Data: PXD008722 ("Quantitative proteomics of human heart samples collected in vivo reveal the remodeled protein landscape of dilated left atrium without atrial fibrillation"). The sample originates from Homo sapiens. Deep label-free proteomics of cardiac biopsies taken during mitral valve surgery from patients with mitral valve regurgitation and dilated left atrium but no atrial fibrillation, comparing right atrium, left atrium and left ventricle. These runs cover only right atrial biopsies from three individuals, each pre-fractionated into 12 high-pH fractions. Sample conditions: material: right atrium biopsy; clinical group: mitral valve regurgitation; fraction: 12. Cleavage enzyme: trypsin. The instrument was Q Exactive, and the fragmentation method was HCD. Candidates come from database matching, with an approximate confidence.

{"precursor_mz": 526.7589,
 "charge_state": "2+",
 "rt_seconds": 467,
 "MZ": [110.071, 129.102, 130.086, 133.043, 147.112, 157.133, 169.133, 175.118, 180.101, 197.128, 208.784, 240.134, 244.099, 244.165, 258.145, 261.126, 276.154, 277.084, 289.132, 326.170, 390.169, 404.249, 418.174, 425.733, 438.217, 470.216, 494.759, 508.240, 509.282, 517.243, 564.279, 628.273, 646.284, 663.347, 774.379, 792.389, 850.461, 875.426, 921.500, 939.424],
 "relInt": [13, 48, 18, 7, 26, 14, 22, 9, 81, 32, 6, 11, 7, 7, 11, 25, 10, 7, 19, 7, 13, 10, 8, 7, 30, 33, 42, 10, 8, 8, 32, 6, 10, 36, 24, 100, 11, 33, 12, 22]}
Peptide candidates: {"LM(+15.99)EVC(+57.02)KEK": "99%"}
Calculated monoisotopic mass: 1051.5042 Da
Precursor error: -0.9 ppm
Share of listed intensity explained: 72%
Backbone bonds with an ion: 7 of 7
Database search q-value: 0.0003
Protein: Eukaryotic translation initiation factor 3 subunit H (EIF3H, O15372)
Organism: Homo sapiens
Precursor neutral mass: 1051.503 Da
Stretches of unproven order: none
Annotated peaks: y(1) at 147.11 | y(2) at 276.15 | y(3) at 404.25 | y(4) at 564.28 | y(5) at 663.35 | y(6) at 792.39 | y(7) at 939.42 | y(7)^2 at 470.22 | b(2) at 261.13 | b(3) at 390.17 | y(1)-H2O at 129.10 | y(1)-NH3 at 130.09 | y(2)-H2O at 258.15 | y(6)-H2O at 774.38 | y(7)-CH4SO at 875.43 | y(7)-CH4SO^2 at 438.22 | b(2)-CH4SO at 197.13 | b(3)-CH4SO at 326.17 | precursor-CH4SO^2 at 494.76 | int(M(+15.99)E) at 277.08 | int(C(+57.02)K) at 289.13 | int(C(+57.02)KE) at 418.17 | int(EVC(+57.02)K) at 517.24 | imm. C(cam) at 133.04